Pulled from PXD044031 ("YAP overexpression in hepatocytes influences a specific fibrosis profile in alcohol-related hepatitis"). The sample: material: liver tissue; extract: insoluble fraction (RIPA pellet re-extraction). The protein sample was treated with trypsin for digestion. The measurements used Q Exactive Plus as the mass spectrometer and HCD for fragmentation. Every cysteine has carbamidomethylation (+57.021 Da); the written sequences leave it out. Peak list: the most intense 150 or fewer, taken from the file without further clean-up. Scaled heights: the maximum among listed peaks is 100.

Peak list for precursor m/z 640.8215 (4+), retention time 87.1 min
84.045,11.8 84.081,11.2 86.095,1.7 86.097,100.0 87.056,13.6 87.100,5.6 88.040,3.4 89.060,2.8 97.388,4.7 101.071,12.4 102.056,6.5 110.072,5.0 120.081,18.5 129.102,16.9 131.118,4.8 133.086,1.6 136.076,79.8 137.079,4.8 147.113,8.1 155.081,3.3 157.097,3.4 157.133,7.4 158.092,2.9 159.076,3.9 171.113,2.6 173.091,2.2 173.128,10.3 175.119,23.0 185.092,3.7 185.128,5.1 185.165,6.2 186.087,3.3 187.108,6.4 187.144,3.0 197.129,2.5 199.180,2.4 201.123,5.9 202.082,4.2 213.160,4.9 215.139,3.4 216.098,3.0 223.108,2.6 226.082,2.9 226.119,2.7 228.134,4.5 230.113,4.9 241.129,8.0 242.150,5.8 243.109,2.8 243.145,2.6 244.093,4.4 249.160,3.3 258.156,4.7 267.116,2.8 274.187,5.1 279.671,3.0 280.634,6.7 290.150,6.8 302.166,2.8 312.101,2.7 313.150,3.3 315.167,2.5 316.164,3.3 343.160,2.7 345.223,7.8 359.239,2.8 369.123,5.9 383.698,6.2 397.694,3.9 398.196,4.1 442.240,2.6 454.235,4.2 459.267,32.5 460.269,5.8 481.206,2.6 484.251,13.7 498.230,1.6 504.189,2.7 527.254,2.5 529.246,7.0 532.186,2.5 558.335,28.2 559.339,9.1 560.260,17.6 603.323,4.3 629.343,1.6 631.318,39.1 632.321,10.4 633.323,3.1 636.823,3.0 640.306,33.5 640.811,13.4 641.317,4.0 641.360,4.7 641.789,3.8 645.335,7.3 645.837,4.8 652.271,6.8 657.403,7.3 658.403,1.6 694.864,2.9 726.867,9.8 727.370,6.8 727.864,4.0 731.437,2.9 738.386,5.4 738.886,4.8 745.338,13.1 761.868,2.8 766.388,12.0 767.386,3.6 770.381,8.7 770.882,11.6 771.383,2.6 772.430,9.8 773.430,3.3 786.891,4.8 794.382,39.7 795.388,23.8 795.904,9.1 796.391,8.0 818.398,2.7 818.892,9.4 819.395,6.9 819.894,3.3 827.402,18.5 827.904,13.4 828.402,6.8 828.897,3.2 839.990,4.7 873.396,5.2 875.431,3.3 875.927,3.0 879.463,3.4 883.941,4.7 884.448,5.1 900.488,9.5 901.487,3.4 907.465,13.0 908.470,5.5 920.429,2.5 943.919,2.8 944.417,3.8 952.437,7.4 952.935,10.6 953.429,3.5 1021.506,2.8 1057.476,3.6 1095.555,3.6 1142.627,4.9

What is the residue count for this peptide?
Residue count: 21.

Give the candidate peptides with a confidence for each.
TRPEFYLNSYM[Oxidation]NKQDVVNAVR (99%)

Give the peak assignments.
84.045 -> imm(E-H2O) | 84.081 -> imm(K-NH3) | 86.097 -> imm(L/I) | 87.056 -> imm(N) | 87.100 -> imm(L/I) 13C | 88.040 -> imm(D) | 101.071 -> imm(Q) | 102.056 -> imm(E) | 120.081 -> imm(F) | 136.076 -> imm(Y) | 137.079 -> imm(Y) 13C | 158.092 -> y1-NH3 | 171.113 -> int. AV | 175.119 -> y1 | 186.087 -> int. NA | 202.082 -> int. NS | 216.098 -> int. QD-CO | 228.134 -> int. LN | 241.129 -> b2-NH3 | 243.145 -> int. NK | 244.093 -> int. QD | 258.156 -> b2 | 274.187 -> y2 | 279.671 -> y5++ | 315.167 -> int. LNS | 316.164 -> b5++ | 343.160 -> int. QDV | 345.223 -> y3 | 397.694 -> b6++ | 442.240 -> y4-NH3 | 454.235 -> b7++ | 459.267 -> y4 | 460.269 -> y4 13C | 484.251 -> b4 | 558.335 -> y5 | 559.339 -> y5 13C | 603.323 -> a5 | 631.318 -> b5 | 632.321 -> b5 13C | 633.323 -> b5 13C2 | 636.823 -> y11-NH3++ | 645.335 -> y11++ | 645.837 -> y11++ 13C | 657.403 -> y6 | 658.403 -> y6 13C | 694.864 -> y12-CH4SO++ | 726.867 -> y12++ | 727.370 -> y12++ 13C | 738.386 -> y13-CH4SO++ | 738.886 -> y13-CH4SO++ 13C | 761.868 -> y13-NH3++ | 766.388 -> a6 | 767.386 -> a6 13C | 770.381 -> y13++ | 770.882 -> y13++ 13C | 771.383 -> y13++ 13C2 | 772.430 -> y7 | 773.430 -> y7 13C | 794.382 -> b6 | 795.388 -> b6 13C | 796.391 -> b6 13C2 | 818.398 -> y14-H2O++ | 818.892 -> y14-NH3++ | 819.395 -> y14-NH3++ 13C | 819.894 -> y14-NH3++ 13C2 | 827.402 -> y14++ | 827.904 -> y14++ 13C | 828.402 -> y14++ 13C2 | 828.897 -> y14++ 13C3 | 875.431 -> y15-NH3++ | 875.927 -> y15-NH3++ 13C | 883.941 -> y15++ | 884.448 -> y15++ 13C | 900.488 -> y8 | 901.487 -> y8 13C | 907.465 -> b7 | 908.470 -> b7 13C | 943.919 -> b15-NH3++ | 944.417 -> b15-NH3++ 13C | 952.437 -> b15++ | 952.935 -> b15++ 13C | 953.429 -> b15++ 13C2 | 1021.506 -> b8 | 1142.627 -> y10

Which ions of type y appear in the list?
y1, y2, y3, y4, y5, y6, y7, y8, y10, y11, y12, y13, y14 and y15.

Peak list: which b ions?
b2, b4, b5, b6, b7, b8 and b15.

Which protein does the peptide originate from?
Collagen alpha-3(VI) chain (COL6A3, P12111), residues 1076 to 1096.